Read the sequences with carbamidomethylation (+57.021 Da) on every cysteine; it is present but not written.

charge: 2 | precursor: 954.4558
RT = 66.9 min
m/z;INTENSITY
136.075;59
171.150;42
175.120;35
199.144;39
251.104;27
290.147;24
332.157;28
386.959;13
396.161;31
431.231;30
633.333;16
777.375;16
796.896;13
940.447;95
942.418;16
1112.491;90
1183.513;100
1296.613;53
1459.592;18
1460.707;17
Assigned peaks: 175.12 is y1, 290.15 is y2, 633.33 is y5, 940.45 is y8, 1112.49 is y10, 1183.51 is y11, 1296.61 is y12, 199.14 is b2, 431.23 is b4-H2O, 171.15 is a2, 251.10 is int. YS, 136.08 is immonium Y
Suggested sequence: VVYSYLAGDGSYTLEDR
Est. probability: 0.99
Molecular formula: C85H126N20O30 | Precursor mass error: +1.1 ppm | Backbone bonds with an ion: 8 of 16 | From protein: Oxidoreductase, pyridine nucleotide-disulfide, class I (SPD_1415, A0A0H2ZMK9) | Location: 308-324 | Neutral mass: 1906.897 Da | Order taken from the database: Y3-Y5, G8-D9, G10-Y12, T13-E15

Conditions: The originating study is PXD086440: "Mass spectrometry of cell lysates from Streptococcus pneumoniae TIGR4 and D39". Species in the dataset: Streptococcus pneumoniae TIGR4 and Streptococcus pneumoniae D39. The sample: strain: D39; genotype: wild type; material: cell lysate; extract: size-exclusion fractions 4-5, >10 kDa, SDS-PAGE band. Proteolysis was carried out with trypsin. Acquisition was done on Q Exactive HF.